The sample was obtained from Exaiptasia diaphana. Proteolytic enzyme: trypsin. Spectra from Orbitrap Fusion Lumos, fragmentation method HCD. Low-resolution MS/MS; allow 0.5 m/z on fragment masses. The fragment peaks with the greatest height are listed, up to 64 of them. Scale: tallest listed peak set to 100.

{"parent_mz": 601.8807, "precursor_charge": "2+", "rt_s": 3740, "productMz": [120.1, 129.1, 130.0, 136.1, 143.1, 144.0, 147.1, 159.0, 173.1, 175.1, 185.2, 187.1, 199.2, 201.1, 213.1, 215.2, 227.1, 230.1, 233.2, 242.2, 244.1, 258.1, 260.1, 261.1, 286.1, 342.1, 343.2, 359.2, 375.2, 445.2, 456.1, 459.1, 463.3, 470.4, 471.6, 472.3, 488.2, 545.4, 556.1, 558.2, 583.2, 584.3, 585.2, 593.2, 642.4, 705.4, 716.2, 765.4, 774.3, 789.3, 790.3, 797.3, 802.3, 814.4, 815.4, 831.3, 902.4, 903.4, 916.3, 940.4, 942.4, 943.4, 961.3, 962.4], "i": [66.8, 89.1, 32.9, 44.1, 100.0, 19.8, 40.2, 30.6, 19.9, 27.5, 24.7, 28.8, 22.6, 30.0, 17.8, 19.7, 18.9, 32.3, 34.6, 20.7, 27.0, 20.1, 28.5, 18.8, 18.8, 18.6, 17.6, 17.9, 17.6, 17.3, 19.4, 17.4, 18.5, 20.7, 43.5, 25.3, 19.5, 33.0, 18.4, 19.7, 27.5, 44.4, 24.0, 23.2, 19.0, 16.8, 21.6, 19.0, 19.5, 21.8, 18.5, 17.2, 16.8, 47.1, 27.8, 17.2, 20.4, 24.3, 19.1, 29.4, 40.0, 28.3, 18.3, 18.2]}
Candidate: LFKGDLGLVLK - very strong
PTMs: none
Calculated monoisotopic mass: 1201.7434 Da
Precursor mass error: +2.8 ppm
Matched intensity: 32%
Annotation: 129.1: y1-H2O; 120.1: F immonium; 814.4: y8; 471.6: y9(2+); 147.1: y1; 942.4: y9; 233.2: a2; 545.4: y10(2+); 260.1: y2; 815.4: y8 iso1; 472.3: y4; 242.2: y2-H2O; 642.4: y6; 261.1: b2; 359.2: y3